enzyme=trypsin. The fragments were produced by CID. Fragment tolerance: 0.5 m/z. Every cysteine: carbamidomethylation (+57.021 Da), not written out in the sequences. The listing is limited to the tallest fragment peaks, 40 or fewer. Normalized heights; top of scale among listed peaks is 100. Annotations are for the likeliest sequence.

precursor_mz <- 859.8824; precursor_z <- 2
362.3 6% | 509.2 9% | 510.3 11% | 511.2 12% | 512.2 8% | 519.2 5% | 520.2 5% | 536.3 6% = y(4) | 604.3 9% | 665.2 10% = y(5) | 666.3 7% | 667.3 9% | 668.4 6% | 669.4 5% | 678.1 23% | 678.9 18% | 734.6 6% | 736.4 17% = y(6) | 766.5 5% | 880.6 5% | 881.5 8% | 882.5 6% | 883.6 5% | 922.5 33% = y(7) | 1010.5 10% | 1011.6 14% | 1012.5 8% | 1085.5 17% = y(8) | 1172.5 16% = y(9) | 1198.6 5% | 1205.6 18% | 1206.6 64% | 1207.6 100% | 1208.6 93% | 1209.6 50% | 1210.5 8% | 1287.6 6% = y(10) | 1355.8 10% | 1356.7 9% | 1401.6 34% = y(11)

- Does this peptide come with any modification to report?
  Modifications to report: none.

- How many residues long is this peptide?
  The peptide has 13 residues.

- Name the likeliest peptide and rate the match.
  WMNDSYWAEEFLK (99%)

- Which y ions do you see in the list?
  y4, y5, y6, y7, y8, y9, y10 and y11.

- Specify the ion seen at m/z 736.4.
  The ion y(6) accounts for m/z 736.4: the last 6 residues (AEEFLK), charge 1+.

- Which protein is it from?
  Hydrolase (B9G79_02085, A0A1Z3ND29, Bdellovibrio bacteriovorus), residues 123 to 135 (shared; other genes: 2).

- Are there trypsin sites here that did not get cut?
  No, none.